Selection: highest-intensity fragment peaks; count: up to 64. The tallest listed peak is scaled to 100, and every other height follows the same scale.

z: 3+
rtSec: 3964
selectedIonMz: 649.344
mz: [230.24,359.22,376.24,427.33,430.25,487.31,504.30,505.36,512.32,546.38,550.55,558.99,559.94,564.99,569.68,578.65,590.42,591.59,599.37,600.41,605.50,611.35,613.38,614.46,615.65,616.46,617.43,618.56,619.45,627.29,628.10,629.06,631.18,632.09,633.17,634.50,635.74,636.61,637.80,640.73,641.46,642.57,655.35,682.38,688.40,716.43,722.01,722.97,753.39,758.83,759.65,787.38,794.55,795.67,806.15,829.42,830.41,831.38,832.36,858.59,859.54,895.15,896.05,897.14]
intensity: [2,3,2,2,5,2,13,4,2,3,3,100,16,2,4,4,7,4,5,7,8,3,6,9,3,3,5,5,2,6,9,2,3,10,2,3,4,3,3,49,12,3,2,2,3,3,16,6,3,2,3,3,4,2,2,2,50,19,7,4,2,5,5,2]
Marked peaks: y1 +K[+229.1629] at 376.24, y2 +Q at 504.30, y4 +PD at 716.43, y7^2 +PFR at 558.99, y12^2 at 794.55, b2 +[+229.1629]-EA at 430.25, b6 at 830.41, b11^2 at 722.01, y2 M+1 at 505.36, b6 M+1 at 831.38
Sequence: [+229.1629]-EAPGMDPFRPDQK[+229.1629]
Match probability: 99%
Other possibilities: -
Mods: a TMT 6/10/11-plex tag on the N-terminus and a TMT 6/10/11-plex tag on K13
Bonds covered: 6 of 12
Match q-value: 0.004
Observed mass: 1945.010 Da

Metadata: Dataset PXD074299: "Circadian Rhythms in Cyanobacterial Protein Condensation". The sample is from Synechococcus elongatus PCC 7942 = FACHB-805. Recorded for this sample: strain: PCC 7942; time: dawn; extract: soluble supernatant fraction. Proteolysis was carried out with trypsin. Run on Orbitrap Fusion Lumos, fragmented with CID. Fragment m/z values are accurate only to about 0.5.